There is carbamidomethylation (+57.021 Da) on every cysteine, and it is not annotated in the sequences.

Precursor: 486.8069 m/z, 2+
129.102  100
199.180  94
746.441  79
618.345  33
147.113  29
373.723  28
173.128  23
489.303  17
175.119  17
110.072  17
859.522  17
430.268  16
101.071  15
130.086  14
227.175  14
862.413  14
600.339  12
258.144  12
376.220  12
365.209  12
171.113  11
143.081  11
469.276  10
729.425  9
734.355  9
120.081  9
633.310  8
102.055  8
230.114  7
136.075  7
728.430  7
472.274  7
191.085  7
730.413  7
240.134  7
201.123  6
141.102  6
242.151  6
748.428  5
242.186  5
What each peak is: 101.071 imm(Q); 102.055 imm(E); 129.102 y1-H2O; 130.086 y1-NH3; 147.113 y1; 199.180 a2; 227.175 b2; 230.114 int. TQ; 242.186 int. IK; 258.144 y2-NH3; 365.209 y6-NH3 2+; 373.723 y6 2+; 376.220 y3; 430.268 y7 2+; 472.274 y4-NH3; 489.303 y4; 600.339 y5-H2O; 618.345 y5; 728.430 y6-H2O; 746.441 y6; 859.522 y7
Call: IIKELTQK (prob. 0.99)
Formula: C44H81N11O13
Share of listed intensity explained: 74%
Bond coverage: 6 of 7
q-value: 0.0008
Observed mass: 971.599 Da

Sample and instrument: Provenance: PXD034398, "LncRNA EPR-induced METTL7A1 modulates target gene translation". The sample was sourced from Mus musculus. The protease here was trypsin. Instrument: Q Exactive.